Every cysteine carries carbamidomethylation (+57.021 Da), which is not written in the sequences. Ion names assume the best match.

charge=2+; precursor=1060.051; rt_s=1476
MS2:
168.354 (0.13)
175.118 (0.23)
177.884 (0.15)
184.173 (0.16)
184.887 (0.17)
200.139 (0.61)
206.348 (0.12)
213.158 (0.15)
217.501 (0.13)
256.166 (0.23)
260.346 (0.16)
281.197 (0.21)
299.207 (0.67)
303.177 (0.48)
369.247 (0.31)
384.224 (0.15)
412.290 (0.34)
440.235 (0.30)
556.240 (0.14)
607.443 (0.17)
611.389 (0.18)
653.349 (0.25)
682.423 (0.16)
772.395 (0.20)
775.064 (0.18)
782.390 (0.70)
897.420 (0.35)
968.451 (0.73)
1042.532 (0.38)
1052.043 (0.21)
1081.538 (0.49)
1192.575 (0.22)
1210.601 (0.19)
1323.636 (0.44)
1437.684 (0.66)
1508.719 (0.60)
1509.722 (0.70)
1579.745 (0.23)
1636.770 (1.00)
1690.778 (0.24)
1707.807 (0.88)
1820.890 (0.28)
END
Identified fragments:
y1 175.12
b2 200.14
internal VI 213.16
b3-H2O 281.20
b3 299.21
y3 303.18
b4 412.29
y4 440.24
b7 611.39
y6 653.35
b8 682.42
y7 782.39
y8 897.42
y9 968.45
y10 1081.54
y11-NH3 1192.58
y12 1323.64
y13 1437.68
y14 1508.72
y14 M+1 1509.72
y15 1579.75
y16 1636.77
y17-NH3 1690.78
y17 1707.81
y18 1820.89
Rank 1: AKVIAGAANNQLADENVHGAR (confidence 0.99)
Modifications: none
Chemical formula: C88H147N31O30
Explained intensity: 78%
Bonds covered: 16 of 20
Organism: Flavobacterium johnsoniae
Neutral mass: 2118.087 Da
Order taken from the database: A1-K2, N10-Q11, N16-V17, G19-A20

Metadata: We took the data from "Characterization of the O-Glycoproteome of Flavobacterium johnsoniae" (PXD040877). Source species: Flavobacterium johnsoniae UW101. Sample details: strain: UW101; extract: SDS-PAGE gel bands, trypsin digest. Proteins were proteolysed with trypsin. Analysis was carried out on Orbitrap Fusion Lumos.